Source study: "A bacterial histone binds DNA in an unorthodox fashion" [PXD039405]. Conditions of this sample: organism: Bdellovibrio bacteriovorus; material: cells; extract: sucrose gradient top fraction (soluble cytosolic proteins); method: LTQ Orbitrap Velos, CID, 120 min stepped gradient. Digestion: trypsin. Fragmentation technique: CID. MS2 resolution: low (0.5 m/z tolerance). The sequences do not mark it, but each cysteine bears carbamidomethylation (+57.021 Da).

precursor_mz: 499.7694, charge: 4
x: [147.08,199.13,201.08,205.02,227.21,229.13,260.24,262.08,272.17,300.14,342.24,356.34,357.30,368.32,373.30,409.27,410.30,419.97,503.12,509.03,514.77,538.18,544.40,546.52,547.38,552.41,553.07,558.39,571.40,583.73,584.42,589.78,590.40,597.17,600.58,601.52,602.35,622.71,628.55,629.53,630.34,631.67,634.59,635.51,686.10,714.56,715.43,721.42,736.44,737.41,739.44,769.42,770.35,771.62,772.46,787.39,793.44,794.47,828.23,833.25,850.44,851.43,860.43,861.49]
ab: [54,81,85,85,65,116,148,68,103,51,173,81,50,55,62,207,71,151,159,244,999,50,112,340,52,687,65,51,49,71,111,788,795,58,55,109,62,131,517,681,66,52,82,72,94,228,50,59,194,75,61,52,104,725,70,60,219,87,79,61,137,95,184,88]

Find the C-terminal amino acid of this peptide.
It is arginine (R).

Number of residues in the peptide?
It contains 18 residues.

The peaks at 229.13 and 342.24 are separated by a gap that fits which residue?
The distance between the peaks is 113.11, which fits the residue mass of leucine or isoleucine (L/I), 113.08.

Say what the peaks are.
| m/z | ion |
|---|---|
| 272.17 | y(2) +PR |
| 409.27 | y(3) +H |
| 544.40 | y(9)^2+ |
| 629.53 | y(11)^2+ +GI |
| 686.10 | y(12)^2+ +I |
| 714.56 | y(13)^2+ +G |
| 771.62 | y(14)^2+ +N |
| 828.23 | y(15)^2+ +I |
| 590.40 | y(16)^3+ +L |
| 628.55 | y(17)^3+ +D |
| 229.13 | b(2) +LD |
| 342.24 | b(3) +L |
| 739.44 | b(7) |
| 721.42 | b(7)-H2O |
| 201.08 | a(2) |
| 514.77 | y(14)^3+ or b(10)-H2O^2+ |
| 552.41 | y(15)^3+ or b(5)-NH3 |
| 410.30 | y(3) isotope |

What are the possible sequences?
LDLINGIGIHLM[Oxidation]GHSHPR (0.99)

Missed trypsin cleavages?
None were missed.

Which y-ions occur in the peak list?
y2, y3, y9, y11, y12, y13, y14, y15, y16 and y17.

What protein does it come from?
Acetylornithine aminotransferase (AZI86_07345, A0A150WQS7, Bdellovibrio bacteriovorus), residues 86 to 103 (shared; other genes: 1).

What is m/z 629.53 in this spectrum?
The peak at m/z 629.53 is the ion y(11)^2+, which here means the last 11 residues (GIHLMGHSHPR), charge 2+.